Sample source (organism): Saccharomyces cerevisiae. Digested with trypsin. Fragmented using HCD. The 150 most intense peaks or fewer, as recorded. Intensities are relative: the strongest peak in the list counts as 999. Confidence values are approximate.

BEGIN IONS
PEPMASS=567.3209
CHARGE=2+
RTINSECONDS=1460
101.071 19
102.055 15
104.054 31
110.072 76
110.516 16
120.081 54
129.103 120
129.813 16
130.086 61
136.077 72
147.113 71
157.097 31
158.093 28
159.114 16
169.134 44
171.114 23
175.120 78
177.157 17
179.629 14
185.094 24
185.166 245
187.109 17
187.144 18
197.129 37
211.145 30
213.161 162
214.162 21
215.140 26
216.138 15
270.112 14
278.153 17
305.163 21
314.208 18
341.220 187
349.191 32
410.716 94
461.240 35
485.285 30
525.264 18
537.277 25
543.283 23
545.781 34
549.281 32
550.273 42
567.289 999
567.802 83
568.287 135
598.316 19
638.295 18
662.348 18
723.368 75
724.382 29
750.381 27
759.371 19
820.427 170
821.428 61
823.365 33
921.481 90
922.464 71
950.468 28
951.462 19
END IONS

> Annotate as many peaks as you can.
147.113 y1, 278.153 y2, 349.191 y3, 723.368 y7, 820.427 y8, 410.716 y8^2, 921.481 y9, 461.240 y9^2, 213.161 b2, 314.208 b3, 129.103 y1-H2O, 130.086 y1-NH3, 185.166 a2, 157.097 internal-PS-CO, 171.114 internal-VA, 185.094 internal-PS, 187.144 internal-IT-CO, 197.129 internal-IT-H2O, 215.140 internal-IT, 543.283 internal-PSSTVA, 104.054 immonium M, 214.162 b2 M+1, 821.428 y8 M+1

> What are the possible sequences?
VITPSSTVAMK
P(correct): 99%

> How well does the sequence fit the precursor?
The expected m/z is 567.3154, making the error +9.7 ppm.

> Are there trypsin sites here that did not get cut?
No site was missed.